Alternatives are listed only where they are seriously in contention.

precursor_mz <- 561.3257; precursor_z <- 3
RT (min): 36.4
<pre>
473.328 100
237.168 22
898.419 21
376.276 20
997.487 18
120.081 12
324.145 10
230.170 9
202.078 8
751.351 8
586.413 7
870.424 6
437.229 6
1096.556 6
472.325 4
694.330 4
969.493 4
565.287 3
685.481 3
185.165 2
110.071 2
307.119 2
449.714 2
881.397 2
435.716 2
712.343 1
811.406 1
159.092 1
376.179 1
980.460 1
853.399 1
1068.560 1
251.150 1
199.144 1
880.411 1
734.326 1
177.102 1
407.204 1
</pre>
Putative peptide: WHLQEGFVVIPK(tmt) (prob. 0.99)
Chemical formula: C79[13C]4H125N18[15N]O18; Precursor mass error: -0.1 ppm; Matched intensity: 92%; Cleavages seen: 10 of 11; Observed mass: 1680.955 Da; Order taken from the database: W1-H2
Explained peaks: y1 (376.28), y2 (473.33), y2++ (237.17), y3 (586.41), y4 (685.48), b2 (324.15), b3 (437.23), b4 (565.29), b5 (694.33), b6 (751.35), b6++ (376.18), b7 (898.42), b7++ (449.71), b8 (997.49), b9 (1096.56), b6-NH3 (734.33), b7-H2O (880.41), b7-NH3 (881.40), b8-NH3 (980.46), a7 (870.42), a8 (969.49), a9 (1068.56), internal-VV (199.14), internal-HL (251.15), imm(H) (110.07), imm(F) (120.08), imm(W) (159.09), intact tag (230.17)

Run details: Taxonomy: Chryseobacterium sp. P567. Sample details: strain: WX1; material: cells; time: 24 h; medium: doxycycline degradation medium. The digesting enzyme was trypsin. The measurements used Orbitrap Exploris 480 as the mass spectrometer and HCD for fragmentation.